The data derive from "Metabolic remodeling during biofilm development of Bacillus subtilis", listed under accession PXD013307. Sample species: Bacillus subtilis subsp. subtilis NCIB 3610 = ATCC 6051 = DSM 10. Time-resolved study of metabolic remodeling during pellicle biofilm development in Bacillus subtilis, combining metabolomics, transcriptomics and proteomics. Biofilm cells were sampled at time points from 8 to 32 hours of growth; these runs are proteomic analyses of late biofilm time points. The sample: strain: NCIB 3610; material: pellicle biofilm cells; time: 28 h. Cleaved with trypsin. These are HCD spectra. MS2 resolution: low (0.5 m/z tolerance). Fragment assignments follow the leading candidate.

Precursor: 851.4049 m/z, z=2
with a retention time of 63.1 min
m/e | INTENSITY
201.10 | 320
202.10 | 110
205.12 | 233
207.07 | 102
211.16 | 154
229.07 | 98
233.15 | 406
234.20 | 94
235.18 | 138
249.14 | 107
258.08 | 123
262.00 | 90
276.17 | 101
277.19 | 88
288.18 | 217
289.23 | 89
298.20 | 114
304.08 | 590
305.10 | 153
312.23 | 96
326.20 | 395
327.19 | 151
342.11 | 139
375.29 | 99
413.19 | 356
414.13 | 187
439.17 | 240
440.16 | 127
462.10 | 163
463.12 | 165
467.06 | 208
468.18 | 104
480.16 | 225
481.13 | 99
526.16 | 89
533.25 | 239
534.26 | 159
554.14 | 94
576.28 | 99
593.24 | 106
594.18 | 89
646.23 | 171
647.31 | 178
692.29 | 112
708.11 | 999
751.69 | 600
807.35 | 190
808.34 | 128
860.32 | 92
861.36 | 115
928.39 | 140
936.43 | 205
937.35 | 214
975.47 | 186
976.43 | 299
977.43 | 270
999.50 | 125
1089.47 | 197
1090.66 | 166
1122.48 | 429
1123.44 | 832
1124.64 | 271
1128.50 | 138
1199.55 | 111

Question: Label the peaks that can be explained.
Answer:
- b3, 304.08
- y9, 1122.48
- b2, 233.15
- a4, 439.17
- a2, 205.12
- y4, 480.16
- b4, 467.06
- y8, 936.43
- y7, 807.35
- y4-NH3, 463.12
- y7 isotope, 808.34
- y6, 692.29
- y5, 593.24
- a3, 276.17
- y4 isotope, 481.13
- y5-NH3, 576.28
- y2, 262.00

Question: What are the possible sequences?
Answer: TMAYIWEDVLSMSR (firm, 99%)

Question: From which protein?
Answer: Plipastatin synthase subunit A (ppsA, P39845), residues 2015 to 2028.

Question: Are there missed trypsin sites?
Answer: No missed sites.

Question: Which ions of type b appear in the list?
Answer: b2, b3 and b4.

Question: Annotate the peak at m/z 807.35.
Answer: The ion y7 accounts for m/z 807.35: the last 7 residues (DVLSMSR), charge 1+.